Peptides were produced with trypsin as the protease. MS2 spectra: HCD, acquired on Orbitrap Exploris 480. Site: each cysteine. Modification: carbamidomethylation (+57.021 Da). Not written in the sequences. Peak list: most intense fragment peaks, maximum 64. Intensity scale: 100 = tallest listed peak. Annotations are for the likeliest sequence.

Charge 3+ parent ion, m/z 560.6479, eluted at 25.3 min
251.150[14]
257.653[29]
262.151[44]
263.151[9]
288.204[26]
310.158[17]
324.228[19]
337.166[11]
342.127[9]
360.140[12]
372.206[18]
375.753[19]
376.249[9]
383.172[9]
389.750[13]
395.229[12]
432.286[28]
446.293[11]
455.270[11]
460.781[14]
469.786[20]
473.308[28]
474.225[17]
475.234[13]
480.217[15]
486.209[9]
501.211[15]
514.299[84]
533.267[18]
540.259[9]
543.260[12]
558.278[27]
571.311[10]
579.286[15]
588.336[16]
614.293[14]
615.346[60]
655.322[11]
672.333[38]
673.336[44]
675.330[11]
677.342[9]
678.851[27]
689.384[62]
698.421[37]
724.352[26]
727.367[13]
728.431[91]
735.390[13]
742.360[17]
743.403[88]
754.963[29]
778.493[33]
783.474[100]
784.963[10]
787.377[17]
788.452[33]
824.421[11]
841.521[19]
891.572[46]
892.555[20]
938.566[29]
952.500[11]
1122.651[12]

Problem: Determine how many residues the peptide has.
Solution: 15 residues long.

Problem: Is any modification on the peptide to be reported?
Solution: No, none to report.

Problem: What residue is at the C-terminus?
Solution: R, arginine.

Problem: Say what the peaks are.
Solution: 288.204 y2 | 514.299 y4 | 257.653 y4++ | 615.346 y5 | 728.431 y6 | 841.521 y7 | 938.566 y8 | 469.786 y8++ | 1122.651 y10 | 558.278 b5 | 742.360 b7 | 952.500 b9 | 460.781 y8-H2O++ | 724.352 b7-H2O | 324.228 internal PIL | 360.140 internal EET | 395.229 internal PSPI

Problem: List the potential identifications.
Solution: VVEETPSPILTPELR (confidence 99%)
Apparently also in the isolation window: LGIQRPLLVTDAGVVK (3+, m/z 560.34): 473.308 y5 | 588.336 y6 | 689.384 y7 | 778.493 b7 | 788.452 y8